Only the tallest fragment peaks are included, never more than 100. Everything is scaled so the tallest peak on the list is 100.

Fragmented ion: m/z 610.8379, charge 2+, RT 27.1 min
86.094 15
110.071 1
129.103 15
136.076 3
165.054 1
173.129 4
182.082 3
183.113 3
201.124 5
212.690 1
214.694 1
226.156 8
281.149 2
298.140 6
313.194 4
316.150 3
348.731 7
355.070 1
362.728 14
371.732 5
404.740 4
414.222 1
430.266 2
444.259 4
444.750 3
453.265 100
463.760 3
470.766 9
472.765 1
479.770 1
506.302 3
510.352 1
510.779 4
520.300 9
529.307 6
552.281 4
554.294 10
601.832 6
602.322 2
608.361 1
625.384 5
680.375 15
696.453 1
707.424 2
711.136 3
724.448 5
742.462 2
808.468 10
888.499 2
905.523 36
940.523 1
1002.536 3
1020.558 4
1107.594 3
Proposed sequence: LSDPKKRDVY - confident, 99%
Modified residues: none | Chemical formula: C54H89N15O17 | Calculated monoisotopic mass: 1219.6561 Da | Mass error: +4.2 ppm | Matched intensity: 75% | Species: Homo sapiens | Neutral mass: 1219.661 Da
Identified fragments:
immonium Y: 136.076
a2: 173.129
y1: 182.082
b2-H2O: 183.113
b2: 201.124
internal PK: 226.156
y2: 281.149
b3-H2O: 298.140
b3: 316.150
y6^2: 404.740
y7-H2O^2: 444.259
y7-NH3^2: 444.750
y7^2: 453.265
b8^2: 470.766
internal PKKR: 510.352
y8^2: 510.779
b9^2: 520.300
y4: 552.281
y9^2: 554.294
precursor-H2O^2: 601.832
precursor-NH3^2: 602.322
internal PKKRD: 625.384
y5: 680.375
internal PKKRDV: 724.448
y6: 808.468
y7-NH3: 888.499
y7: 905.523
b8: 940.523
y8-H2O: 1002.536
y8: 1020.558
y9: 1107.594

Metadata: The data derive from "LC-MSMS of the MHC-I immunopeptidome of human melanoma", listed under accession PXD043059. Sample organism: Homo sapiens. The peptides under study were measured in the absence of a protease digestion step. Instrument | orbitrap.